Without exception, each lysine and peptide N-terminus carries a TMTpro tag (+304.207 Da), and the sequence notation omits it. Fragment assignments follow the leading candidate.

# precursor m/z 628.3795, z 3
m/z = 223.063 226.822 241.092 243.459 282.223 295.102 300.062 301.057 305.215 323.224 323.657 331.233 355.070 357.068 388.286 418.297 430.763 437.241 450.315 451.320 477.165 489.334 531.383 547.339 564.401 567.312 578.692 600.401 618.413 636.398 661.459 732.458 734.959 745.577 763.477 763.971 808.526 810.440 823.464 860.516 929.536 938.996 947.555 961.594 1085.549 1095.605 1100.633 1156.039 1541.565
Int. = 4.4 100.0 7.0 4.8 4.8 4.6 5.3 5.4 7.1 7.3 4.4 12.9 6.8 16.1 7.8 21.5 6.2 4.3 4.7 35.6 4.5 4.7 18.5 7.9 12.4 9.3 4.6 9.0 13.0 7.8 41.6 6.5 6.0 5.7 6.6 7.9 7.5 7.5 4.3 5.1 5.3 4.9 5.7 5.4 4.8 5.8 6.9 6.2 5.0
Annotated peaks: y1 +K 451.320, y2 +L 564.401, y3 +P 661.459, y3²⁺ 331.233, y4 +F 808.526, b1 +L 418.297, b2 +L 531.383, b3 +S 618.413, b4 +N 732.458, b5 +Q 860.516, b6 +S 947.555, b3-H2O 600.401, b6-H2O 929.536, cleaved tag 305.215
Hits:
#1 LLSNQSQFPLK	firm
PTMs: only the fixed ones
Chemical formula: C74[13C]14H145N17[15N]4O23
Error: -0.3 ppm
Share of listed intensity explained: 39%
Bonds covered: 10 of 10
Organism: Bdellovibrio bacteriovorus

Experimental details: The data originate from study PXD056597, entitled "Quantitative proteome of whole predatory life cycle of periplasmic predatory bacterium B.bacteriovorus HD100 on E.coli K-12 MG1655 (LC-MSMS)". The origin of the sample is Bdellovibrio bacteriovorus HD100. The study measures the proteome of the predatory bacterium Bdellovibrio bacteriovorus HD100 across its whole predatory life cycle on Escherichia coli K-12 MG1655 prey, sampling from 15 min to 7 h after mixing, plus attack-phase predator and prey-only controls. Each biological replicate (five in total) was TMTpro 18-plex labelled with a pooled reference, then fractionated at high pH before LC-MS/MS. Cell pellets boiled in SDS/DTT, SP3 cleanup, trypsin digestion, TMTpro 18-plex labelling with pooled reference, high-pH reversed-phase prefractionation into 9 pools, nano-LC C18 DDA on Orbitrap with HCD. Recorded for this sample: strain: HD100 and K-12 MG1655; material: cell pellet; genotype: wild type; medium: Ca/HEPES buffer. The proteins underwent trypsin digestion. Instrument | Orbitrap Fusion Lumos.